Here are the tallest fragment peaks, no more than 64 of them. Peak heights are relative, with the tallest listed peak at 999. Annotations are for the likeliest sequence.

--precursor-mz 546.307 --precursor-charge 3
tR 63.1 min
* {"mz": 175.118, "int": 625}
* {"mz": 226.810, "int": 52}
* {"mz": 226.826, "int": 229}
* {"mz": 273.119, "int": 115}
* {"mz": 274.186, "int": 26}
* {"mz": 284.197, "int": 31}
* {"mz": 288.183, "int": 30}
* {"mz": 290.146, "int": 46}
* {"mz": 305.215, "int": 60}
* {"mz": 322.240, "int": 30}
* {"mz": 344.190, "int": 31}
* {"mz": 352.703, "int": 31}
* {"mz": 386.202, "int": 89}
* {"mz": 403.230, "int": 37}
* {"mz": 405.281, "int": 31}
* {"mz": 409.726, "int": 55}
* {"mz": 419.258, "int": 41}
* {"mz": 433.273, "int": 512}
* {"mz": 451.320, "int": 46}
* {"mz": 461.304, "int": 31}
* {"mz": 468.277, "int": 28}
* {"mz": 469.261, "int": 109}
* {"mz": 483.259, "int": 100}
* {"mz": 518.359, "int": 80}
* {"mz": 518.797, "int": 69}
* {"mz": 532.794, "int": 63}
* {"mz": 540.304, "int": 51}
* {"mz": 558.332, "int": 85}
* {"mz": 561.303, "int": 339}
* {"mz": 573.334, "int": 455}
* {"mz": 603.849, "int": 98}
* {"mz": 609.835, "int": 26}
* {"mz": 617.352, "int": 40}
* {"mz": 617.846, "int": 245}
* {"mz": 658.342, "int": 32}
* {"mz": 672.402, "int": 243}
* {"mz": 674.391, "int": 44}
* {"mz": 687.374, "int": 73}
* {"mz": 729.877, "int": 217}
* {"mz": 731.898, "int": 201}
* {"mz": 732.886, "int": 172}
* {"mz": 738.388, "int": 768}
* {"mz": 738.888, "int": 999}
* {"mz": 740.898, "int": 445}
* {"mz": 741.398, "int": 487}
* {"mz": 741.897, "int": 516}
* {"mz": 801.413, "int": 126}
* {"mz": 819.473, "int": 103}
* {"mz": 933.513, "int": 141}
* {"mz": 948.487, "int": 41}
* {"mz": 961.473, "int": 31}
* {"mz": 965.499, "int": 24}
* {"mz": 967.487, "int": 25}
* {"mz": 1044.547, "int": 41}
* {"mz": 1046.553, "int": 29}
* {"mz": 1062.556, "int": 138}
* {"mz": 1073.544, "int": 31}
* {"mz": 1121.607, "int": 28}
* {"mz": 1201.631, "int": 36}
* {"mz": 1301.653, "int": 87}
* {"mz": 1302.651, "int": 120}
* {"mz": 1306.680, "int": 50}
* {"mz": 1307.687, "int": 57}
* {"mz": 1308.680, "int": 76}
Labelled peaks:
* 175.12 = y1 +R
* 290.15 = y2 +D
* 403.23 = y3 +L
* 573.33 = y5 +GL
* 672.40 = y6 +V
* 819.47 = y7 +F
* 933.51 = y8 +N
* 1062.56 = y9 +E
* 609.84 = y10^2+ +R
* 419.26 = b1 +(+304.21)-N
* 288.18 = b2^2+ +R
* 352.70 = b3^2+ +E
* 409.73 = b4^2+ +N
* 483.26 = b5^2+ +F
* 532.79 = b6^2+ +V
* 1121.61 = b7 +G
* 561.30 = b7^2+
* 617.85 = b8^2+ +L
* 674.39 = b9^2+ +L
* 731.90 = b10^2+ +D
* 273.12 = y2-NH3
* 386.20 = y3-NH3
* 1044.55 = y9-H2O
* 1201.63 = y10-NH3
* 558.33 = b2-NH3
* 687.37 = b3-NH3
* 344.19 = b3-NH3^2+
* 801.41 = b4-NH3
* 948.49 = b5-NH3
* 540.30 = p-H2O^3+
* 284.20 = int(GLL)
* 305.22 = whole tag
Proposed peptide: (+304.21)-NRENFVGLLDR - 0.99
Mods: a TMTpro tag on the N-terminus; Monoisotopic mass: 1635.9017 Da; Bonds covered: 10 of 10; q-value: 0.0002; Protein match: Chemotaxis protein (B9G79_03120, A0A1Z3N586); Taxon: Bdellovibrio bacteriovorus; Precursor neutral mass: 1635.899 Da

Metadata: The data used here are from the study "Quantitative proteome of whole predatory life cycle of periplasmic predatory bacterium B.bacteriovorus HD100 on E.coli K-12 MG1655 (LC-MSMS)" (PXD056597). Organism of origin: Bdellovibrio bacteriovorus HD100. Conditions of this sample: strain: HD100 and K-12 MG1655; material: cell pellet; genotype: wild type; medium: Ca/HEPES buffer. Protease for the digest: trypsin. The instrument was Orbitrap Fusion Lumos.